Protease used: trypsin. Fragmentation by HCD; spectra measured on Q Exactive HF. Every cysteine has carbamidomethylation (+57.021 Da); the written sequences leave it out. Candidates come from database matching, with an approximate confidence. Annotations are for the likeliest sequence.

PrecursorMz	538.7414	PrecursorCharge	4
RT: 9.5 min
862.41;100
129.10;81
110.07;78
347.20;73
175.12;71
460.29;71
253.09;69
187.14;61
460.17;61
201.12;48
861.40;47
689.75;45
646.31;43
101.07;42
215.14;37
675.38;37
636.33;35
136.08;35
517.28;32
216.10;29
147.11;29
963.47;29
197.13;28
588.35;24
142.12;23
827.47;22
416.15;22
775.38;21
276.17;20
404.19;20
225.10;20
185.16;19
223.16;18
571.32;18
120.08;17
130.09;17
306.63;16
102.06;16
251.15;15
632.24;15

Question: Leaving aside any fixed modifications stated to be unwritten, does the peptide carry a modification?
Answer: No, there is none to report.

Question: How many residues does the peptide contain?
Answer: The peptide is 18 residues long.

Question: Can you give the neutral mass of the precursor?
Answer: Neutral mass: 2150.936 Da; formula: (m/z − 1.00728) × 4.

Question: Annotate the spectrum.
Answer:
175.12 y1
276.17 y2
347.20 y3
460.29 y4
588.35 y5
675.38 y6
253.09 b2
416.15 b3
632.24 b10++
689.75 b11++
460.17 b11+++
571.32 y5-NH3
225.10 a2
216.10 SQ internal
101.07 immonium Q
102.06 immonium E
110.07 immonium H
136.08 immonium Y

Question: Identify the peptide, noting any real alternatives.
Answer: {"DHYSHENDHQDVSQLATR": "99%"}

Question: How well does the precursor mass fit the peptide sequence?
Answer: By calculation the m/z is 538.7414, which means an error of 0.0 ppm.

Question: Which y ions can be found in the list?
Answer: y1, y2, y3, y4, y5 and y6.

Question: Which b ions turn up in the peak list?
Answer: b2, b3, b10 and b11.